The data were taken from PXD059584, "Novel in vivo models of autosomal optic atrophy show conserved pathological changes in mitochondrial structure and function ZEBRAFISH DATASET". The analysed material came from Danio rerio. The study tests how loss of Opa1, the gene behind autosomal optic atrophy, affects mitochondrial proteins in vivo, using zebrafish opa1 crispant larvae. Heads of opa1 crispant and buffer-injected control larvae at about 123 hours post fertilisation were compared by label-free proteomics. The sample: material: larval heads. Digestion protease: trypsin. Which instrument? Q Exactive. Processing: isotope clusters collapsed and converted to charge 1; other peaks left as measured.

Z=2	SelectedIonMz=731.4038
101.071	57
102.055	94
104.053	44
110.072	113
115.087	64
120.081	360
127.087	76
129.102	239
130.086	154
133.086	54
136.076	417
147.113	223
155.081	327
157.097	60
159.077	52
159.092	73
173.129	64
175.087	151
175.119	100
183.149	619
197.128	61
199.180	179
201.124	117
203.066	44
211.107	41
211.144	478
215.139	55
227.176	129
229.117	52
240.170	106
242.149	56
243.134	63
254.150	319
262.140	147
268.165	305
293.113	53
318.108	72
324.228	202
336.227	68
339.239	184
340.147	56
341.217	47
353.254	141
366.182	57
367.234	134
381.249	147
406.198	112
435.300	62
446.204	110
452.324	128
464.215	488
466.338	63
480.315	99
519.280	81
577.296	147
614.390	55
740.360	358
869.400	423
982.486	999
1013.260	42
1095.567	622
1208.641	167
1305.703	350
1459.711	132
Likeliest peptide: VGPLLLEYIW[Oxidation]DK
Estimated confidence: probable, 90%
Runners-up: none close
Modified residues: oxidation on W10
Elemental formula: C71H108N14O19
Monoisotopic mass: 1460.7915 Da
Error: +1.0 ppm
Matched intensity: 80%
Protein match: Retinol-binding protein 3 isoform X1 (rbp3, A0AC58GUV7)
Protein positions: 144-155
Neutral mass: 1460.793 Da
Residues the ladder does not order: V1-G2
Marked peaks: 982.486 y7 | 1095.567 y8 | 183.149 internal-PL-CO | 464.215 y3 | 211.144 internal-PL | 869.400 y6 | 136.076 imm Y | 740.360 y5 | 1305.703 y10 | 155.081 internal-GP | 254.150 b3 | 268.165 internal-GPL | 129.102 a2 | 147.113 y1 | 324.228 internal-PLL | 339.239 a4 | 199.180 internal-LL-CO | 1208.641 y9 | 130.086 y1-NH3 | 577.296 y4 | 262.140 y2 | 381.249 internal-GPLL | 367.234 b4 | 227.176 internal-LL | 452.324 a5 | 406.198 internal-LEY | 446.204 y3-H2O | 480.315 b5 | 102.055 imm E | 519.280 internal-LLEY | 127.087 internal-GP-CO | 159.092 imm W | 318.108 internal-W[Oxidation]D | 243.134 internal-LE | 157.097 b2 | 215.139 internal-LE-CO | 293.113 internal-EY